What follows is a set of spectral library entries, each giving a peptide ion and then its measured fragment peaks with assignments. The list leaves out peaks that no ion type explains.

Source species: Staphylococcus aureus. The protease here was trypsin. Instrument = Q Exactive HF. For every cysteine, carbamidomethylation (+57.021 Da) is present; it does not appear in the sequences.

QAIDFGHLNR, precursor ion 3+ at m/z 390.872
84.045 (rel. 4) "Imm-Q-NH3"
86.097 (rel. 29) "Imm-L/I"
101.071 (rel. 1) "a1"
110.072 (rel. 23) "Imm-H"
112.087 (rel. 3) "Imm-R-NH3"
120.081 (rel. 100) "Imm-F"
158.093 (rel. 7) "y1-NH3"
167.093 (rel. 2) "internal-GH-CO"
175.119 (rel. 24) "y1"
182.093 (rel. 6) "b2-H2O"
195.088 (rel. 3) "internal-GH"
201.124 (rel. 5) "internal-ID-CO"
223.155 (rel. 2) "internal-HL-CO"
229.118 (rel. 1) "internal-ID"
235.108 (rel. 6) "internal-DF-CO"
251.151 (rel. 4) "internal-HL"
263.103 (rel. 1) "internal-DF"
270.156 (rel. 6) "y4 2+"
272.136 (rel. 2) "y2-NH3"
289.162 (rel. 4) "y2"
295.177 (rel. 2) "b3-H2O"
298.667 (rel. 3) "y5 2+"
372.202 (rel. 2) "y6 2+"
385.220 (rel. 1) "y3-NH3"
402.246 (rel. 11) "y3"
410.204 (rel. 4) "b4-H2O"
596.327 (rel. 7) "y5"
614.294 (rel. 1) "b6-H2O"
743.393 (rel. 2) "y6"
858.421 (rel. 1) "y7"
ID confidence: 0.99

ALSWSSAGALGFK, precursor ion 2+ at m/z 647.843
120.081 (rel. 100) "Imm-F"
129.102 (rel. 73) "y1-H2O"
130.087 (rel. 41) "y1-NH3"
147.113 (rel. 54) "y1"
157.134 (rel. 93) "a2"
159.092 (rel. 79) "Imm-W"
185.129 (rel. 55) "b2"
198.088 (rel. 23) "internal-SAG-H2O"
216.098 (rel. 42) "internal-SAG"
242.150 (rel. 15) "internal-GAL"
272.163 (rel. 17) "b3"
277.155 (rel. 50) "y2-NH3"
294.182 (rel. 17) "y2"
351.203 (rel. 43) "y3"
464.287 (rel. 31) "y4"
592.346 (rel. 27) "y6"
663.385 (rel. 14) "y7"
750.417 (rel. 25) "y8"
837.447 (rel. 51) "y9"
1110.556 (rel. 13) "y11"
ID confidence: 0.99